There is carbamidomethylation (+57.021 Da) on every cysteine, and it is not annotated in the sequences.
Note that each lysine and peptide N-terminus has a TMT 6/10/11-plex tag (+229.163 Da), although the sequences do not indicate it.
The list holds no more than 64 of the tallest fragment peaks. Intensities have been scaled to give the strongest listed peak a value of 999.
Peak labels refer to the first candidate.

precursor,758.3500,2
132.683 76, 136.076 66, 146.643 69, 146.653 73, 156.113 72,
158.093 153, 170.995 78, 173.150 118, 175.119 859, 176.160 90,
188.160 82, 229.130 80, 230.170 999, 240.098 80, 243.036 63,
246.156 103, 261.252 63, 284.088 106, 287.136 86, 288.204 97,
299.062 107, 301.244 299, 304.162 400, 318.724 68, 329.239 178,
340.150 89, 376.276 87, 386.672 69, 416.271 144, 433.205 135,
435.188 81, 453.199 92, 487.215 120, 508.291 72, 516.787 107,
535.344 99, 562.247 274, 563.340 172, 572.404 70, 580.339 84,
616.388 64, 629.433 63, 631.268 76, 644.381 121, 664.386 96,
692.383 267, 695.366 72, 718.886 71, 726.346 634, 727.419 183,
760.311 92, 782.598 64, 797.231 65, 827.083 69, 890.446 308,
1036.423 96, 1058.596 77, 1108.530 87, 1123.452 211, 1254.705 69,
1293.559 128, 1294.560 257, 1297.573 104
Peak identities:
175.12: y1+
304.16: y2+
433.21: y3+
562.25: y4+
329.24: b1+
416.27: b2+
563.34: b3+
692.38: b4+
158.09: y1-NH3+
287.14: y2-NH3+
760.31: y6-CH4SO+
1036.42: y8-CH4SO+
1123.45: y9-CH4SO+
890.45: b6-CH4SO+
301.24: a1+
535.34: a3+
664.39: a4+
726.35: precursor-CH4SO++
230.17: tag ion
Match: VSFEM[Oxidation]DEEER
Estimated confidence: 0.99
Mods: oxidation on M5
Calculated mass: 1514.6762 Da
Bonds covered: 8 of 9
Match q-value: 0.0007
From protein: MICOS complex subunit Mic25 (Chchd6, Q91VN4)
Residues: 12-21
Observed mass: 1514.685 Da
Residues the ladder does not order: M5-D6

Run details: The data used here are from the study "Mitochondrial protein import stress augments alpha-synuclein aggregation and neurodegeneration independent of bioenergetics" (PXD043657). The sample material stems from Mus musculus. Experimental condition: material: spinal cord, Triton X-100 insoluble fraction; extract: 0.5% Triton X-100 insoluble fraction. Proteolysis was carried out with trypsin. Mass spectrometer used: Orbitrap Fusion Lumos.